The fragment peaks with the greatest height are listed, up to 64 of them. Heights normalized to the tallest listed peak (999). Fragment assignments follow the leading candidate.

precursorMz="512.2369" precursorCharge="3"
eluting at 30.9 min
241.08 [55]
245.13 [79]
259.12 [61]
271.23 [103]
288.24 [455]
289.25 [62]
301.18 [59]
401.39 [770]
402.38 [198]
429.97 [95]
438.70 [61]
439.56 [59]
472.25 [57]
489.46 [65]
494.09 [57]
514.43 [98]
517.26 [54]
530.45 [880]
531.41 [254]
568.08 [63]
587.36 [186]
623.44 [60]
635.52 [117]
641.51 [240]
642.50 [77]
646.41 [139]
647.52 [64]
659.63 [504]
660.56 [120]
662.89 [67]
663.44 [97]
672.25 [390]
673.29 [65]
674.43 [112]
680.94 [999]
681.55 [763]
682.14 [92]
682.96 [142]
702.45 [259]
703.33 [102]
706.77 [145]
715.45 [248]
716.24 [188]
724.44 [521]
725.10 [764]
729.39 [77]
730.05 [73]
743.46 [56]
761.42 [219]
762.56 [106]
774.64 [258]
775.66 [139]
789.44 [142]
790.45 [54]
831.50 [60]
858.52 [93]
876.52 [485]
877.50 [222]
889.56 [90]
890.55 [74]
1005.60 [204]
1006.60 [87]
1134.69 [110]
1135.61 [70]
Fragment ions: 288.24: b3, 401.39: y3, 402.38: y3 isotope, 429.97: b8 2+ or y7-H2O 2+, 530.45: y4, 531.41: y4 isotope, 568.08: b10 2+, 623.44: b11-H2O 2+, 659.63: y11 2+ or b6, 680.94: b12 2+, 858.52: b8, 876.52: y7, 877.50: y7 isotope, 1005.60: y8 or b9, 1134.69: b10, 1135.61: b10 isotope
Candidates:
  ESAEIEKAM(ox)EEPR: speculative, 35%
Observed mass: 1533.689 Da

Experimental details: Sampled organism(s): Arabidopsis thaliana. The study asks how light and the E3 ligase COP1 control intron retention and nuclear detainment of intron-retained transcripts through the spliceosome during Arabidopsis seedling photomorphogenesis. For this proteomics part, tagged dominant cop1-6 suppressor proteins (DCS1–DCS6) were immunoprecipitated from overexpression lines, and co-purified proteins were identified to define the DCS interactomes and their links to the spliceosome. Sample details: genotype: DCS4 overexpression (Flag tag); treatment: immunoprecipitation bait DCS4 (Flag tag). Proteolytic enzyme: trypsin. The instrument in this experiment was Orbitrap Fusion; ions were fragmented by HCD. Low-resolution MS/MS; allow 0.5 m/z on fragment masses.